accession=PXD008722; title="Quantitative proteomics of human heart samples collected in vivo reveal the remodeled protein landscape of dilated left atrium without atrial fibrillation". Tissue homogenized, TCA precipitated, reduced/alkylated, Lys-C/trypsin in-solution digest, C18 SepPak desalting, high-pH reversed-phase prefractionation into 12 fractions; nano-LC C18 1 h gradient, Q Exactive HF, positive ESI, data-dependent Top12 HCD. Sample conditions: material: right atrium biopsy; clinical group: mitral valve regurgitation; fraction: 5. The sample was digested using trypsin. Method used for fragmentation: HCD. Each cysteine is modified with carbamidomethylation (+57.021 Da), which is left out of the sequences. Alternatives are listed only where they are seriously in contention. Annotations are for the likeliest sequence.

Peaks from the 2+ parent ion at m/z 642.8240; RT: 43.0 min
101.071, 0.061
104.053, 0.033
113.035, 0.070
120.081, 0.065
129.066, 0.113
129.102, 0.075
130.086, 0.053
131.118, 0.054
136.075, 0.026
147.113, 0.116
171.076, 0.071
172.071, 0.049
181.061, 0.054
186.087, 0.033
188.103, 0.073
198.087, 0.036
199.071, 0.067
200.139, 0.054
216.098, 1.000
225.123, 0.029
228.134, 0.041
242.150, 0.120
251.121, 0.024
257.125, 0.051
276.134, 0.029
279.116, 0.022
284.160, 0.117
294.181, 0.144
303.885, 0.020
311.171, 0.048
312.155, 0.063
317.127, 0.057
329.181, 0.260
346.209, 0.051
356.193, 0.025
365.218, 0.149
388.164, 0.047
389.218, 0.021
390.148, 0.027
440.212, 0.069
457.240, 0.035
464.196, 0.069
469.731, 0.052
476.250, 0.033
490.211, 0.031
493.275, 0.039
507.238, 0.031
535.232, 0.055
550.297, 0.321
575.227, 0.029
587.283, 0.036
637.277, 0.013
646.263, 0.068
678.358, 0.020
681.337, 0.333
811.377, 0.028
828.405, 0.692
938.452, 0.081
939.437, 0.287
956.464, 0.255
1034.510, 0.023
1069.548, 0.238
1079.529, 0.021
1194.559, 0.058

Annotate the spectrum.
147.113 is y1, 294.181 is y2, 365.218 is y3, 493.275 is y4, 550.297 is y5, 681.337 is y6, 828.405 is y7, 956.464 is y8, 1069.548 is y9, 216.098 is b2, 329.181 is b3, 457.240 is b4, 129.102 is y1-H2O, 130.086 is y1-NH3, 476.250 is y4-NH3, 811.377 is y7-NH3, 939.437 is y8-NH3, 198.087 is b2-H2O, 199.071 is b2-NH3, 311.171 is b3-H2O, 312.155 is b3-NH3, 440.212 is b4-NH3, 587.283 is b5-NH3, 188.103 is a2, 186.087 is internal-GQ, 200.139 is internal-NL-CO, 228.134 is internal-NL, 242.150 is internal-LQ, 251.121 is internal-FM-CO, 257.125 is internal-GQA, 276.134 is internal-QF, 279.116 is internal-FM, 317.127 is internal-MGQ, 356.193 is internal-NLQ, 388.164 is internal-MGQA, 389.218 is internal-LQF, 464.196 is internal-QFMG, 101.071 is immonium Q, 104.053 is immonium M, 120.081 is immonium F

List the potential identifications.
TNLQFMGQAFK
Probability correct: 99%
Alternative assignments: -

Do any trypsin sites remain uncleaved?
There are none.

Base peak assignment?
The ion b2 accounts for m/z 216.098: the first 2 residues (TN), charge 1+.